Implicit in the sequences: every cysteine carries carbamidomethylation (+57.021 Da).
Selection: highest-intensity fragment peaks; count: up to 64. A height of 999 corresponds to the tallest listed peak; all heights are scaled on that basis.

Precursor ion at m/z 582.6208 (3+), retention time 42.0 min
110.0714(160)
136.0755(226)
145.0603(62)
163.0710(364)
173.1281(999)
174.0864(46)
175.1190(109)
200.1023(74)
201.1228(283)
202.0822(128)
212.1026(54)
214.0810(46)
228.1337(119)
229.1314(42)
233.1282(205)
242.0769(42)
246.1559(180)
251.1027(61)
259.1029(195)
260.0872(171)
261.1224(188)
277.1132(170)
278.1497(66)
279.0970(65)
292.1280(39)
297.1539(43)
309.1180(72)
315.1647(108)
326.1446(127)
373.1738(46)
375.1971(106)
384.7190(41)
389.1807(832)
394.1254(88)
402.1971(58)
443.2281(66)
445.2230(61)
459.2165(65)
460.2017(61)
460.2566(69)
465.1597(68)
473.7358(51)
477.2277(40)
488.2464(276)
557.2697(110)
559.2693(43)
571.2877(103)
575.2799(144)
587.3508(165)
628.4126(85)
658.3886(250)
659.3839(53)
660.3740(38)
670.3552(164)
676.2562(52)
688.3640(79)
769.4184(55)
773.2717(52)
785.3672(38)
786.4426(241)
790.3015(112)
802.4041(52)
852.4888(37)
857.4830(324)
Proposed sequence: YDDAPNNVAQAVIEAR
Confidence in the match: 99%
Alternative assignments: -
PTMs: none; Chemical formula: C74H116N22O27; Calculated mass: 1744.8380 Da; Precursor mass error: +1.5 ppm; Matched intensity: 28%; Cleavages seen: 12 of 15; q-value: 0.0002; Measured neutral mass: 1744.841 Da; Residues the ladder does not order: Y1-D2, P5-N6, V12-I13
Peak identities: 857.48 y8, 658.39 y6, 786.44 y7, 136.08 imm. Y, 246.16 y2, 587.35 y5, 326.14 int PNN, 790.30 b7, 175.12 y1, 375.20 y3, 394.13 b3, 465.16 b4, 279.10 b2, 251.10 a2, 769.42 y7-NH3, 676.26 b6, 773.27 b7-NH3, 229.13 y2-NH3, 384.72 y7-H2O(2+)

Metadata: Proteins were cut into peptides with trypsin. Fragment spectra were generated by HCD and measured on Q Exactive.